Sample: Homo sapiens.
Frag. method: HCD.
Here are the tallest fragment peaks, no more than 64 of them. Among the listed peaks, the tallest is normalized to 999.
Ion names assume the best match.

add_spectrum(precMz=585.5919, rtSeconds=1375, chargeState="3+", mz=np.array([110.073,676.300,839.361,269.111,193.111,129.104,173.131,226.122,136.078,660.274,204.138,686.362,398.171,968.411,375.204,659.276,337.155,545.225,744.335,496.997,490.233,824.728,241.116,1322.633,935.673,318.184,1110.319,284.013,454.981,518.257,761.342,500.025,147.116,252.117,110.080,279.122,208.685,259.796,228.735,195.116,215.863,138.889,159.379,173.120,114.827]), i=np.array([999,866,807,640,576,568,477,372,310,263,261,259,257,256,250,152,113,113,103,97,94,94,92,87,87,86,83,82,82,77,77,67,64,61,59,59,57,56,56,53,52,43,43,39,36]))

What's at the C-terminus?
Lysine, symbol K.

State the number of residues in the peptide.
It contains 15 residues.

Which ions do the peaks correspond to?
147.116,y1 +K
204.138,y2 +G
318.184,y3 +N
375.204,y4 +G
490.233,y5 +D
676.300,y7 +GE
839.361,y8 +Y
968.411,y9 +E
269.111,b2 +HM
545.225,b4 +FE
659.276,b5 +N
129.104,y1-H2O
398.171,b3-H2O
241.116,a2
279.122,int(MF)
110.073,Imm-H
136.078,Imm-Y

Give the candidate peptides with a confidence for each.
HMFENKEYGEDGNGK
Chance of being right: 0.99

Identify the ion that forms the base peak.
mz=110.073; ion=Imm-H; description=the immonium ion of histidine

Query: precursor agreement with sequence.
Calc. m/z 585.5861, error +9.8 ppm.